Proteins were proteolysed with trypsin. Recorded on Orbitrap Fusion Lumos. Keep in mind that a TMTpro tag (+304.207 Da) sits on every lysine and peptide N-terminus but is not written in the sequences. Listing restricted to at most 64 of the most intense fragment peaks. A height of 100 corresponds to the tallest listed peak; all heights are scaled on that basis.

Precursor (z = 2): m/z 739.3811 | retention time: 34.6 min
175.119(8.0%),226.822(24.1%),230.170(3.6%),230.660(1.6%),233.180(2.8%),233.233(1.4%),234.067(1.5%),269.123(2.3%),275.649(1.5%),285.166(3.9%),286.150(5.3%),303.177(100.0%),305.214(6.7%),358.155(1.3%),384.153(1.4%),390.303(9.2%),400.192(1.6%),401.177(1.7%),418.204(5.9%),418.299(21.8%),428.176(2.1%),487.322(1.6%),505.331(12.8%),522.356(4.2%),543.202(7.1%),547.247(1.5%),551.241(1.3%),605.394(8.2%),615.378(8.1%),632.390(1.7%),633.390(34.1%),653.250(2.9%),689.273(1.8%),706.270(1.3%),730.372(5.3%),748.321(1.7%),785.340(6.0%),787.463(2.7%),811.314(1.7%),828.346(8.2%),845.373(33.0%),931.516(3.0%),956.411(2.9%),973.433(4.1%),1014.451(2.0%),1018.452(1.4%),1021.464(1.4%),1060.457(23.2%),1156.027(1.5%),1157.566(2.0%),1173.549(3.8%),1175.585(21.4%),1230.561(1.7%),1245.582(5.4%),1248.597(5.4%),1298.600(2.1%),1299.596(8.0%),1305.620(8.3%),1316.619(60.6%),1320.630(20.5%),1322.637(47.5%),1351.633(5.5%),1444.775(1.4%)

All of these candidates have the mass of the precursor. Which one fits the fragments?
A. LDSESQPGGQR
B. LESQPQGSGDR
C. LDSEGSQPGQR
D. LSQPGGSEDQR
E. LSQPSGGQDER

D. Matched ions (b and y): 5 for A, 3 for B, 5 for C, 14 for D and 10 for E.

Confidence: 99%
Explained peaks: 303.177: y2, 633.390: b3, 845.373: y8, 1060.457: y10, 418.299: b1, 1175.585: b9, 505.331: b2, 390.303: a1, 828.346: y8-NH3, 605.394: a3, 615.378: b3-H2O, 175.119: y1, 543.202: int(PGGSED), 305.214: cleaved tag, 418.204: y3, 730.372: parent-H2O++, 286.150: y2-NH3, 973.433: y9, 285.166: y2-H2O, 931.516: b7, 956.411: y9-NH3, 787.463: b5, 428.176: int(PGGSE), 1157.566: b9-H2O, 401.177: y3-NH3, 748.321: y7, 487.322: b2-H2O, 400.192: y3-H2O, 547.247: y4